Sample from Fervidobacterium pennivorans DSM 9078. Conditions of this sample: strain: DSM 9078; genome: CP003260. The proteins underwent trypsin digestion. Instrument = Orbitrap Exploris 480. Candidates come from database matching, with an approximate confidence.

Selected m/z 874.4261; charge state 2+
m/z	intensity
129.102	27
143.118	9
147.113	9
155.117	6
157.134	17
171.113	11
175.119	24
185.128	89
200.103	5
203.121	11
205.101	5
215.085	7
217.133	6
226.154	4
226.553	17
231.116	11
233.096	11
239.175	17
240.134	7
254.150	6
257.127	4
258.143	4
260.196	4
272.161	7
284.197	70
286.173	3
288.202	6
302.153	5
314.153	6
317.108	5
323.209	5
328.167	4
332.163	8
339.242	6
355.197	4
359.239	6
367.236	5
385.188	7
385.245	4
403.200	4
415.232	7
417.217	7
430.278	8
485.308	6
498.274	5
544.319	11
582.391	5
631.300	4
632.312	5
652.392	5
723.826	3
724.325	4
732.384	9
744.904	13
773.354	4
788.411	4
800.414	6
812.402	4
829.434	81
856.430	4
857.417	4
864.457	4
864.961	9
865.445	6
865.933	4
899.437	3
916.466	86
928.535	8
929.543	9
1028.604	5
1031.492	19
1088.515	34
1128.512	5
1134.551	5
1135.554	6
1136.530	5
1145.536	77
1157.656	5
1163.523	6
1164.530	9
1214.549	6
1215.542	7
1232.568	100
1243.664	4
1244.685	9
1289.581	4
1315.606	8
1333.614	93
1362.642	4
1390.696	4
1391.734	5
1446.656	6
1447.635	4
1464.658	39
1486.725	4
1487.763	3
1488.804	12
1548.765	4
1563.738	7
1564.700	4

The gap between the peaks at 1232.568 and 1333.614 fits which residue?
The spacing of 101.046 matches threonine (T), whose residue mass is 101.048.

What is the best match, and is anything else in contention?
IAVMTSGGDSPGMNAAIR
Estimated confidence: 99%
Alternative assignments: nothing close

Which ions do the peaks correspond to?
143.118 int(AV-CO), 157.134 a(2), 171.113 int(AV), 175.119 y(1), 185.128 b(2), 203.121 int(VM-CO), 205.101 int(MT-CO), 215.085 int(MT-H2O), 231.116 int(VM), 233.096 int(MT), 284.197 b(3), 288.202 y(2), 302.153 int(AVM), 314.153 int(VMT-H2O), 317.108 int(SGGD), 332.163 int(VMT), 359.239 y(3), 403.200 int(AVMT), 430.278 y(4), 498.274 b(5)-H2O, 544.319 y(5), 723.826 y(15)-H2O++, 724.325 y(15)-NH3++, 732.384 y(7), 773.354 y(16)-H2O++, 812.402 y(8)-NH3, 829.434 y(8), 899.437 y(9)-NH3, 916.466 y(9), 1031.492 y(10), 1088.515 y(11), 1128.512 y(12)-NH3, 1145.536 y(12), 1214.549 y(13)-H2O, 1215.542 y(13)-NH3, 1232.568 y(13), 1315.606 y(14)-H2O, 1333.614 y(14), 1446.656 y(15)-H2O, 1447.635 y(15)-NH3, 1464.658 y(15), 1563.738 y(16)

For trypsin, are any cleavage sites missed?
No, none.